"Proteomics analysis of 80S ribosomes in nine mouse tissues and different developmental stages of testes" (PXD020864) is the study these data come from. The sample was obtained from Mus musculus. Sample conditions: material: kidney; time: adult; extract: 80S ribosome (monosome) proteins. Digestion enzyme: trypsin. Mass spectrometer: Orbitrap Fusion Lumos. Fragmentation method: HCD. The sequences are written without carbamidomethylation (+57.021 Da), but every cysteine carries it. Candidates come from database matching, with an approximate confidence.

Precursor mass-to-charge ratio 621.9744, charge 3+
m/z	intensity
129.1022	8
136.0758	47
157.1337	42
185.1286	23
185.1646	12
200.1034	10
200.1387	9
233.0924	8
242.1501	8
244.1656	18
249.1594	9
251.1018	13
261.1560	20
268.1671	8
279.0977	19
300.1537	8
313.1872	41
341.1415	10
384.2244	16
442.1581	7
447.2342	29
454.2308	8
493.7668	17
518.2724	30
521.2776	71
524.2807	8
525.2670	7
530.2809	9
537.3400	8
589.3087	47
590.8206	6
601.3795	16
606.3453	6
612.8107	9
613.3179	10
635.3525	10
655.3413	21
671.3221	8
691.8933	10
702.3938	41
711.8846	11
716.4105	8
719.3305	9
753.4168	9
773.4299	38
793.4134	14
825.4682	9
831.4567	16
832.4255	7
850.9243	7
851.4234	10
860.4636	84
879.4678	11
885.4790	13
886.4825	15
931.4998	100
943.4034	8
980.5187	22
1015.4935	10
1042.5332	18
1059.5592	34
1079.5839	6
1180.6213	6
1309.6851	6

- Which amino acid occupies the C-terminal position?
  Residue: lysine (K).

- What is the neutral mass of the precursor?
  1862.901 Da = 3 × (m/z − 1.00728).

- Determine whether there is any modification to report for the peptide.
  No.

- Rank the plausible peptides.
  YDYIETVTYDGIQRK (99%)

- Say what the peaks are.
  601.3795 = y5 | 716.4105 = y6 | 879.4678 = y7 | 980.5187 = y8 | 1079.5839 = y9 | 1180.6213 = y10 | 590.8206 = y10^2 | 1309.6851 = y11 | 655.3413 = y11^2 | 711.8846 = y12^2 | 793.4134 = y13^2 | 850.9243 = y14^2 | 279.0977 = b2 | 442.1581 = b3 | 129.1022 = y1-18 | 251.1018 = a2 | 136.0758 = imm. Y | 851.4234 = y14^2 isotope
Likely interfering peptide: ALQASALAAWGGK (2+, m/z 622.34): 185.1286 = b2 | 261.1560 = y3 | 313.1872 = b3 | 384.2244 = b4 | 447.2342 = y4 | 518.2724 = y5 | 589.3087 = y6 | 702.3938 = y7 | 773.4299 = y8 | 860.4636 = y9 | 931.4998 = y10 | 1059.5592 = y11